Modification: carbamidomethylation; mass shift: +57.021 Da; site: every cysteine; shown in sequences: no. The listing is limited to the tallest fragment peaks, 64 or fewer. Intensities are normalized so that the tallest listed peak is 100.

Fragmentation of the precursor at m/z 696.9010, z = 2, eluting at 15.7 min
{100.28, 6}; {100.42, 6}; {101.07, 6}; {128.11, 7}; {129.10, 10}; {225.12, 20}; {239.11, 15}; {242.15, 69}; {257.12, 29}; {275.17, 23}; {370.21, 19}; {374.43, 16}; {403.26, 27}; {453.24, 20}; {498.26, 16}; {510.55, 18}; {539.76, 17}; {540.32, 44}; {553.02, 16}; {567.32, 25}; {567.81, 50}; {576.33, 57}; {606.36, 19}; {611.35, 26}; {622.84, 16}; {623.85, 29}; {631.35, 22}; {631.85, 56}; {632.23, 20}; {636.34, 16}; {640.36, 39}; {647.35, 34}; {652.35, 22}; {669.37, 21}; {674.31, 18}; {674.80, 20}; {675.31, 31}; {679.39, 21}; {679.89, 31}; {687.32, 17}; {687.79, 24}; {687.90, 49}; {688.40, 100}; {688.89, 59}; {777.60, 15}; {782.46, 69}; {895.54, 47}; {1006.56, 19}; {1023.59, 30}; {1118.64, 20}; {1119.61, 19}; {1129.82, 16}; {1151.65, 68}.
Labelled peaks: 101.07 Q immonium | 129.10 y1-H2O | 225.12 b2-NH3 | 242.15 b2 | 257.12 internal QQ | 275.17 y2 | 370.21 b3 | 403.26 y3 | 498.26 b4 | 540.32 y4 | 567.32 y9-H2O++ | 567.81 y9-NH3++ | 576.33 y9++ | 611.35 b5 | 623.85 b10++ | 631.35 y10-H2O++ | 631.85 y10-NH3++ | 640.36 y10++ | 652.35 y5-NH3 | 669.37 y5 | 687.90 precursor-H2O++ | 782.46 y6 | 895.54 y7 | 1006.56 y8-NH3 | 1023.59 y8 | 1118.64 b9 | 1151.65 y9
Putative IDs:
#1 IQQQILEHKQK - confident
Mass error: -0.8 ppm
Precursor neutral mass: 1391.787 Da
Order not shown by the fragments: none

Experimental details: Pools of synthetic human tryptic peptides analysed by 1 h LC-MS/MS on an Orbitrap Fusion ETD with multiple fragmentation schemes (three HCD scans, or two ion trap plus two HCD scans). How were the ions fragmented? By HCD. Source: synthetic peptides.